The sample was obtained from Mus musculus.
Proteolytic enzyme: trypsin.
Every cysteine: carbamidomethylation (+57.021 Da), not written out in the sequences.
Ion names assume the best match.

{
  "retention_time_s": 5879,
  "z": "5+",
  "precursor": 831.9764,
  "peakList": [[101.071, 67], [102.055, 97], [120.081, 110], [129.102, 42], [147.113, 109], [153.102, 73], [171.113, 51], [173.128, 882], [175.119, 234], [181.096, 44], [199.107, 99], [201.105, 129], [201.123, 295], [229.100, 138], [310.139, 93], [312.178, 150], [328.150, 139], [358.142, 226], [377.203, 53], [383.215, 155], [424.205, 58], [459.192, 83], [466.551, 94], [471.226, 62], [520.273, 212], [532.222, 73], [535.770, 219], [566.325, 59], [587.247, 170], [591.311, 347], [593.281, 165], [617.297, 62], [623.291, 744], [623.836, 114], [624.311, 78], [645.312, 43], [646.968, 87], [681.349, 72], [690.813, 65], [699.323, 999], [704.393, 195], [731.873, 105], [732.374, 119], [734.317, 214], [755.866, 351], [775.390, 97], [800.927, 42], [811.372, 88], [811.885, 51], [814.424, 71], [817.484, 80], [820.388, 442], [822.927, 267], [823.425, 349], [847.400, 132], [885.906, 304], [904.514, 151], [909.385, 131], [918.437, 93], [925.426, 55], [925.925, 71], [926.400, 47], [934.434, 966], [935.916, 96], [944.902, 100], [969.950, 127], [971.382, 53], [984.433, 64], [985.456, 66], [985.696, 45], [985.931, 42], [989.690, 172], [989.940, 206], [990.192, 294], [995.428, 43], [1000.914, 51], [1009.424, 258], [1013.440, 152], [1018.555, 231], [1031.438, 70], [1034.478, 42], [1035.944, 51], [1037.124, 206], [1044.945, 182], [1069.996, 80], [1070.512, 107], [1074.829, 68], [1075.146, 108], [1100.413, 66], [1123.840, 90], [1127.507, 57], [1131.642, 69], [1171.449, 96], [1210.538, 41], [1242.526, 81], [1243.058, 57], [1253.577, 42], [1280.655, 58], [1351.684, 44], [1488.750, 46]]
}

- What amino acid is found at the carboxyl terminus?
  R = arginine.

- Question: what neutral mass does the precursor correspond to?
  Computed: 4154.846 Da. Method: (m/z − 1.00728) × 5.

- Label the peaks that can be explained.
  y1 +R at 175.119, y8(2+) at 535.770, y9(2+) +D at 593.281, y11(2+) +PD at 699.323, y11(3+) at 466.551, y12(2+) +L at 755.866, y13(2+) +E at 820.388, y14(2+) +M at 885.906, y15(3+) +P at 623.291, y16(2+) +A at 969.950, y16(3+) at 646.968, y17(2+) +E at 1034.478, y18(2+) +A at 1069.996, y19(2+) +D at 1127.507, y26(3+) at 984.433, y27(3+) +S at 1013.440, y28(3+) +A at 1037.124, y30(3+) +FL at 1123.840, b2 +TV at 201.123, b8 at 934.434, y11-NH3(2+) at 690.813, y13-H2O(2+) at 811.372, y15-H2O(2+) at 925.426, y15-NH3(2+) at 925.925, b20-H2O(2+) at 1035.944, a2 at 173.128, internal PT-CO at 171.113, internal PT-H2O at 181.096, internal PT at 199.107, internal PM-CO at 201.105, internal PM at 229.100, internal PTE-H2O at 310.139, internal PTE at 328.150, internal PME at 358.142, internal PTEM at 459.192, internal PMEL at 471.226, internal PTEMQ at 587.247, internal PTEMQF at 734.317, imm Q at 101.071, imm E at 102.055, imm F at 120.081

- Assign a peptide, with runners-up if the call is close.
  TVPTEMQFLASSEGGHTEDAEAPMELPDDSKEEEHRR, confident, 99%
Probable second peptide in the scan: LSTDDLNSLIAHAHR [z=2] - y2 at 312.178, y3 at 383.215, y4 at 520.273, b5 at 532.222, y5 at 591.311, b6 at 645.312, y6 at 704.393, y7 at 817.484, y8 at 904.514, y9 at 1018.555, y10 at 1131.642, b12 at 1280.655, b13 at 1351.684, b14 at 1488.750